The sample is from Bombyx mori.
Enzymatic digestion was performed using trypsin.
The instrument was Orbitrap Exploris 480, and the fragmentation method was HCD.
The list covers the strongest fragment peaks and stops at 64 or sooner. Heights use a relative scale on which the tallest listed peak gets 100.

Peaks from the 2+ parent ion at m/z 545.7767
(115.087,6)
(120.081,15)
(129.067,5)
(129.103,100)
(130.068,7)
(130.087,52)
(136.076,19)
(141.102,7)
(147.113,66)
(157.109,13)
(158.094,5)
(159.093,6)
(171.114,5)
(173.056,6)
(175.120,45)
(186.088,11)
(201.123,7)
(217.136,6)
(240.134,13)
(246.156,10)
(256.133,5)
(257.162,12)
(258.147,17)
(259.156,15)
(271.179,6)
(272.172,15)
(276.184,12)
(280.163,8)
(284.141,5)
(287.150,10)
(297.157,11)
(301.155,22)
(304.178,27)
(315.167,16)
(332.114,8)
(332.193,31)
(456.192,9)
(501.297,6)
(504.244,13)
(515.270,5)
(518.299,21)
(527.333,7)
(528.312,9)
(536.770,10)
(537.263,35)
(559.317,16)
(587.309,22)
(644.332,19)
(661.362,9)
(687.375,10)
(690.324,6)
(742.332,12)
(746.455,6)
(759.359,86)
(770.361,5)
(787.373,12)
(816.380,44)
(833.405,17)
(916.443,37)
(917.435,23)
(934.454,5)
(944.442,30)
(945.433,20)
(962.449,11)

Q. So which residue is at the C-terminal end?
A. K, that is, lysine.

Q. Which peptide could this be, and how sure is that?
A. RFPWGDGQK (0.99)

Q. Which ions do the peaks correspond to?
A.
mz,ion
147.113,y1 +K
332.193,y3 +GQ
504.244,y5 +GD
690.324,y6 +W
787.373,y7 +P
934.454,y8 +F
304.178,b2 +RF
587.309,b4 +PW
644.332,b5 +G
759.359,b6 +D
816.380,b7 +G
944.442,b8 +Q
129.103,y1-H2O
130.087,y1-NH3
257.162,y2-H2O
258.147,y2-NH3
315.167,y3-NH3
916.443,y8-H2O
287.150,b2-NH3
742.332,b6-NH3
276.184,a2
559.317,a4
536.770,p-H2O²⁺
537.263,p-NH3²⁺
158.094,internal GQ-CO
173.056,internal GD
186.088,internal GQ
284.141,internal PW
456.192,internal PWGD
120.081,imm(F)
159.093,imm(W)

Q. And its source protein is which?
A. Cytochrome c oxidase subunit (A9XIJ9), residues 81 to 89.

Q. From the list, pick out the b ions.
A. b2, b4, b5, b6, b7 and b8.

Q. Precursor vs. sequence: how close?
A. Calc. m/z 545.7751, error +3.0 ppm.